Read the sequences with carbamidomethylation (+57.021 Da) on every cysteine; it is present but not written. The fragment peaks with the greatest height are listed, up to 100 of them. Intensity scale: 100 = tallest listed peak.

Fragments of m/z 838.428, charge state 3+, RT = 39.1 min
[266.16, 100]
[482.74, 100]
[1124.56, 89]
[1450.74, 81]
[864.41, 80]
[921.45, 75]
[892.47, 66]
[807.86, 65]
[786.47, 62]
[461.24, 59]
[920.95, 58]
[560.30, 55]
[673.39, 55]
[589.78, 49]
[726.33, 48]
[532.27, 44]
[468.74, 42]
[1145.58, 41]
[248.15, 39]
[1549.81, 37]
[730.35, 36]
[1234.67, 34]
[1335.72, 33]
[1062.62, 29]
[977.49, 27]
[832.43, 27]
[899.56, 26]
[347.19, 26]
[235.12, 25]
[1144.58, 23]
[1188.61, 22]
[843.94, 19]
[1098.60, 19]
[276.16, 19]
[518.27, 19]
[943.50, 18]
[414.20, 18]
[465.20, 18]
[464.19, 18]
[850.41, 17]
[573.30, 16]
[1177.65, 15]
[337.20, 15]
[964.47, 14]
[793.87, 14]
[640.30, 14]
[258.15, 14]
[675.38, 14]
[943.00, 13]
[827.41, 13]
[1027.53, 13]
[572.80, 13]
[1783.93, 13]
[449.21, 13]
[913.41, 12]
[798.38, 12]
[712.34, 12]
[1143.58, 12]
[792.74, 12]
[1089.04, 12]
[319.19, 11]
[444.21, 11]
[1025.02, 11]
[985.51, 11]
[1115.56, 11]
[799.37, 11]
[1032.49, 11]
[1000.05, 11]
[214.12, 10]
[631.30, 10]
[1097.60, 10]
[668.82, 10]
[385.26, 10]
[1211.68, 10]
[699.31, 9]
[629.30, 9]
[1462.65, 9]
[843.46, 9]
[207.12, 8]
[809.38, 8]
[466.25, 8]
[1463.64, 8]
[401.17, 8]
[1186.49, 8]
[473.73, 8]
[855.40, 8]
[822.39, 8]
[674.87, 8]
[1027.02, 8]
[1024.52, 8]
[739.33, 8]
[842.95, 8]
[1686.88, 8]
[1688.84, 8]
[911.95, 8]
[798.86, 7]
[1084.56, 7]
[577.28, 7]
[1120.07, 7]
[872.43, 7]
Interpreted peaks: 276.16: y2 +EK, 347.19: y3 +A, 461.24: y4 +N, 560.30: y5 +V, 673.39: y6 +I, 786.47: y7 +I, 899.56: y8 +I, 1062.62: y9 +Y, 1177.65: y10 +D, 1234.67: y11 +G, 1335.72: y12 +T, 1450.74: y13 +D, 1549.81: y14 +V, 1686.88: y15 +H, 843.94: y15++, 1783.93: y16 +P, 892.47: y16++, 1024.52: y18++ +YT, 1089.04: y19++ +E, 1124.56: y20++ +A, 1188.61: y21++ +K, 792.74: y21+++, 266.16: b2 +HK, 337.20: b3 +A, 629.30: b5 +EY, 730.35: b6 +T, 827.41: b7 +P, 414.20: b7++, 964.47: b8 +H, 482.74: b8++, 532.27: b9++ +V, 589.78: b10++ +D, 640.30: b11++ +T, 668.82: b12++ +G, 726.33: b13++ +D, 807.86: b14++ +Y, 864.41: b15++ +I, 920.95: b16++ +I, 977.49: b17++ +I, 1027.02: b18++ +V, 258.15: y2-H2O, 444.21: y4-NH3, 1115.56: y20-H2O++, 248.15: b2-H2O, 319.19: b3-H2O, 449.21: b4-NH3, 712.34: b6-H2O, 473.73: b8-H2O++, 631.30: b11-H2O++, 798.86: b14-H2O++, 855.40: b15-H2O++, 911.95: b16-H2O++, 832.43: precursor-H2O+++, 207.12: int(PH-CO), 214.12: int(VN), 235.12: int(PH), 465.20: int(AEYT), 799.37: b14-H2O++ isotope, 921.45: b16++ isotope, 1025.02: y18++ isotope, 1027.53: b18++ isotope
Assignment: HKAEYTPHVDTGDYIIIVNAEK (very strong)
Mods: none; Molecular formula: C113H173N29O36; Monoisotopic mass: 2512.2598 Da; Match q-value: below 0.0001; Protein: Large ribosomal subunit protein uL13 (rplM, Q7N078); Position in protein: 40-61; Taxon: Photorhabdus laumondii; Neutral mass: 2512.262 Da

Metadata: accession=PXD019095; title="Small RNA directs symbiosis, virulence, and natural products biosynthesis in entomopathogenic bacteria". Sample from Photorhabdus laumondii. Digestion: trypsin. Spectrometer: Q Exactive.